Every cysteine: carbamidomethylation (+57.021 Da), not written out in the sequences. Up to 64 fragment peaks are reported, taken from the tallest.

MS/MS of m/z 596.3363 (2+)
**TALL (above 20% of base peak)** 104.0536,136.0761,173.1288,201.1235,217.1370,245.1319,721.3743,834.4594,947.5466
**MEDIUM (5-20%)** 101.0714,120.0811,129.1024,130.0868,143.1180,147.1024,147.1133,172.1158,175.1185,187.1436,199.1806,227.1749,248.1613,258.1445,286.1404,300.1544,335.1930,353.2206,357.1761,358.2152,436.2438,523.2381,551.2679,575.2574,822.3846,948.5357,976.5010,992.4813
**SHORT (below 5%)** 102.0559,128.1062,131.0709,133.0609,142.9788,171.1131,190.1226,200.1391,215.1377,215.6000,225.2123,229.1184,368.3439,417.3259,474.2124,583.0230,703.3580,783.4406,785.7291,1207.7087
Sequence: MLILGIDTSTK (prob. 99%)
Mods: none; Chemical formula: C52H94N12O17S; Monoisotopic mass: 1190.6581 Da; Precursor mass error: -0.0 ppm; Share of listed intensity explained: 60%; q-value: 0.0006
Interpreted peaks:
147.1133  y1
248.1613  y2
335.1930  y3
436.2438  y4
551.2679  y5
721.3743  y7
834.4594  y8
947.5466  y9
245.1319  b2
358.2152  b3
129.1024  y1-H2O
130.0868  y1-NH3
703.3580  y7-H2O
217.1370  a2
143.1180  internal LG-CO
171.1131  internal LG
199.1806  internal LI-CO
201.1235  internal ID-CO
227.1749  internal LI
229.1184  internal ID
286.1404  internal GID
104.0536  imm M

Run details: The digesting enzyme was trypsin. Fragmentation by HCD; spectra measured on Q Exactive HF.